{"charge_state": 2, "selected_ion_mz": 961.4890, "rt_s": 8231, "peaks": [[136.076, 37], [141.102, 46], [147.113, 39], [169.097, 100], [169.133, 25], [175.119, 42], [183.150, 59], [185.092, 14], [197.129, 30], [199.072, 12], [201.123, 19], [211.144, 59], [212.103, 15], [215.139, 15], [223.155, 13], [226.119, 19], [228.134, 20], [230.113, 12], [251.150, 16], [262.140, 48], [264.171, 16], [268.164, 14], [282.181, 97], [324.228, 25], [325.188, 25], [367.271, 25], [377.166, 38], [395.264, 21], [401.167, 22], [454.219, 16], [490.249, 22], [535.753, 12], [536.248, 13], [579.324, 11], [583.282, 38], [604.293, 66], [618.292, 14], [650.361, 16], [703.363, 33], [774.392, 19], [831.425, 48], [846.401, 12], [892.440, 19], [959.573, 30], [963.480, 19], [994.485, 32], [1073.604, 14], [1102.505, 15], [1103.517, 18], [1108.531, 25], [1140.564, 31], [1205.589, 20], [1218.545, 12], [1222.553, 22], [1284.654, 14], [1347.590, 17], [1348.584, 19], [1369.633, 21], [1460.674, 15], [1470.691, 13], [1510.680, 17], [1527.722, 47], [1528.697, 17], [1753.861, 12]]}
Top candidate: APLLGTFNNYGAVNLDDK
Estimated confidence: 99%
Modified residues: none
Chemical formula: C86H132N22O28
Calculated monoisotopic mass: 1920.9581 Da
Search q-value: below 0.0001
Protein match: ABC transmembrane type-1 domain-containing protein (mrp-3, Q19048)
Location: 274-291
Taxon: Caenorhabditis elegans
Precursor neutral mass: 1920.963 Da
Peaks accounted for: 136.076 = imm. Y | 141.102 = a2 | 147.113 = y1 | 169.097 = b2 | 183.150 = int. PL-CO | 211.144 = int. PL | 228.134 = int. NL | 262.140 = y2 | 264.171 = b3-H2O | 282.181 = b3 | 324.228 = int. PLL | 367.271 = a4 | 377.166 = y3 | 395.264 = b4 | 490.249 = y4 | 604.293 = y5 | 703.363 = y6 | 774.392 = y7 | 831.425 = y8 | 994.485 = y9 | 1108.531 = y10 | 1222.553 = y11 | 1369.633 = y12 | 1470.691 = y13 | 1510.680 = y14-NH3 | 1527.722 = y14 | 1753.861 = y16

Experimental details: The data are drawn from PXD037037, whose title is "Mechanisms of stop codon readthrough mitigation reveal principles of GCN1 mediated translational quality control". The study's record names Caenorhabditis elegans and Homo sapiens. Proteins were digested with trypsin. The spectra come from Q Exactive HF, and fragmentation was by HCD.